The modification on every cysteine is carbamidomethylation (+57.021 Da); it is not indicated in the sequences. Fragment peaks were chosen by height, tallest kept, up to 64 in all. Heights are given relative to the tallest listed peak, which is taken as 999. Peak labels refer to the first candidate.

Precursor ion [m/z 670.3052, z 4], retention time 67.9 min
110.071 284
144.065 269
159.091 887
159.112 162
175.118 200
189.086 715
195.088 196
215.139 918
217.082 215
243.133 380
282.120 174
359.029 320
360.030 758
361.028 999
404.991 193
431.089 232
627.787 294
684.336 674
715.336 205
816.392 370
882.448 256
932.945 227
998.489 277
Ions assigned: 175.118 is y1 +R; 243.133 is y3²⁺ +FY; 715.336 is y5 +TE; 816.392 is y6 +T; 627.787 is y10²⁺; 684.336 is y11²⁺ +L; 217.082 is b2 +DT; 189.086 is a2; 195.088 is internal GH; 282.120 is internal SGH; 110.071 is Imm-H; 159.091 is Imm-W
Candidates, best first:
- DTWSGHMPDNGLLSVDHTTEFYR (confidence 90%)
Calculated mass: 2677.1867 Da | Precursor error: +1.9 ppm | Intensity explained: 50% | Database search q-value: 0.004 | Residues whose order the peaks leave open: D1-T2, W3-L12, S14-H17, T19-E20, F21-Y22

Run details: Sample conditions: organism: Medusavirus; material: purified virus particles; extract: whole virion proteins, tryptic digest; genome: AP018495. Proteins were digested with trypsin. The data come from Q Exactive Plus.